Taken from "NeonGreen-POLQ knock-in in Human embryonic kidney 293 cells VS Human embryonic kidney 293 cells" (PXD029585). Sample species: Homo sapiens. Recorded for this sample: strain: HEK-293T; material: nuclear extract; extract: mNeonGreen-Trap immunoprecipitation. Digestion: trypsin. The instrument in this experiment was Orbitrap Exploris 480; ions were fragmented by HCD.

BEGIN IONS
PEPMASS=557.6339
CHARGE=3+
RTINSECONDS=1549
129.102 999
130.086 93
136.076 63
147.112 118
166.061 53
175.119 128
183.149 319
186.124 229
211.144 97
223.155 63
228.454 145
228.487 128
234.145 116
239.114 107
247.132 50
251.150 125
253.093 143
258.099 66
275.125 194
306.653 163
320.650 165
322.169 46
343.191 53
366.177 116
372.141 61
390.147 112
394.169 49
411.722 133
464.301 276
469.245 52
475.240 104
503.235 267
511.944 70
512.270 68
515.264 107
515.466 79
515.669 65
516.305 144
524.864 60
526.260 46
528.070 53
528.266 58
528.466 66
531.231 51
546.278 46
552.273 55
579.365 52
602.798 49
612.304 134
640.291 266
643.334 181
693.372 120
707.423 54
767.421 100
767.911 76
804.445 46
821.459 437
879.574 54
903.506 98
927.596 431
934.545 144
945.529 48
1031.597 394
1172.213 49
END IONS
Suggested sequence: HHDIHPINQYLRK
How sure: 0.99
Theoretical neutral mass: 1669.8801 Da
Bond coverage: 10 of 12
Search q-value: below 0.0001
Source protein: DNA polymerase theta (POLQ, O75417)
Organism: Homo sapiens
Peak assignments:
- 129.102: y1-H2O
- 821.459: y6
- 1031.597: y8
- 503.235: b4
- 640.291: b5
- 275.125: b2
- 320.650: b5^2+
- 516.305: y8^2+
- 934.545: y7
- 147.112: y1
- 366.177: int HDI
- 390.147: b3
- 475.240: a4
- 767.421: y12^2+
- 130.086: y1-NH3
- 511.944: y12^3+
- 136.076: Imm-Y
- 372.141: b3-H2O
- 707.423: y5
- 579.365: y4
- 247.132: a2
- 804.445: y6-NH3